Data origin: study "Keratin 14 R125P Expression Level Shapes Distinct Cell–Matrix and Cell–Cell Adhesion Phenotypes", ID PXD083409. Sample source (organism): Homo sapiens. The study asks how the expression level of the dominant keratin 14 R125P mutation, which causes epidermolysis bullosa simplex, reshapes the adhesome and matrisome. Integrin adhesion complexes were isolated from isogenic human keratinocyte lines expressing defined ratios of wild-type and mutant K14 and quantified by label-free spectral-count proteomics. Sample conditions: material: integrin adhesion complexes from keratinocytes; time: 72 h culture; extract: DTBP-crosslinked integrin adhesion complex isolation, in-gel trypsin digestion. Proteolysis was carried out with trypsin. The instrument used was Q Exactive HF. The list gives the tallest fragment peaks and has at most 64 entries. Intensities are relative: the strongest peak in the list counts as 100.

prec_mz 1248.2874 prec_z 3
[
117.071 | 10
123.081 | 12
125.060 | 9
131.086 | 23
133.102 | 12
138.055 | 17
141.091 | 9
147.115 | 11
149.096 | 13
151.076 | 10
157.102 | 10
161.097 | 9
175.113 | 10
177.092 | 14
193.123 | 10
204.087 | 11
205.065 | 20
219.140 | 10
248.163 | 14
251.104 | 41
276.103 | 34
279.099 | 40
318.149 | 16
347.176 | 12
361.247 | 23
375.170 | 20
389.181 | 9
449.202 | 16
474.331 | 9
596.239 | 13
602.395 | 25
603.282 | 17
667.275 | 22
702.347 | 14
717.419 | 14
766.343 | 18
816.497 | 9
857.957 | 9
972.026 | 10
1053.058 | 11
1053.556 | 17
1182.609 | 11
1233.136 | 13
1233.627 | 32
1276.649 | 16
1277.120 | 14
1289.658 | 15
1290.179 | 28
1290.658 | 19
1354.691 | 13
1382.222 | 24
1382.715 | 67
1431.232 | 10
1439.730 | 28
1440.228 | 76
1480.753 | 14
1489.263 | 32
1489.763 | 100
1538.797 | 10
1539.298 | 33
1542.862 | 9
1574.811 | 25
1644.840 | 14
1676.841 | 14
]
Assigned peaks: y1 +K 147.115; y2 +T 248.163; y3 +L 361.247; y4 +I 474.331; y5 +Q 602.395; y6 +D 717.419; y7 +V 816.497; y13 1542.862; y15²⁺ +GD 857.957; y18²⁺ +YNL 1053.058; y20²⁺ +C[Carbamidomethyl]V 1182.609; y21²⁺ +T 1233.136; y22²⁺ +L 1289.658; y24²⁺ +GQ 1382.222; y25²⁺ +D 1439.730; y26²⁺ +V 1489.263; y27²⁺ +V 1538.797; b2 +DY 279.099; b4 +IG 449.202; b5 +M[Oxidation] 596.239; b6 +A 667.275; b7 +V 766.343; y25-NH3²⁺ 1431.232; y26-NH3²⁺ 1480.753; b6-CH4SO 603.282; b7-CH4SO 702.347; a2 251.104; internal-GM[Oxidation]A 276.103; internal-IGM[Oxidation] 318.149; internal-LTC[Carbamidomethyl] 375.170; y18²⁺ isotope 1053.556; y24²⁺ isotope 1382.715; y25²⁺ isotope 1440.228; y26²⁺ isotope 1489.763; y27²⁺ isotope 1539.298
Match: DYIGM[Oxidation]AVVDGQLTC[Carbamidomethyl]VYNLGDREAELQVDQILTK (prob. 99%)
Theoretical neutral mass: 3741.8230 Da | Bond coverage: 20 of 32 | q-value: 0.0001 | Source protein: Laminin subunit alpha-3 (LAMA3, Q16787) | Protein positions: 2447-2479 | Measured neutral mass: 3741.840 Da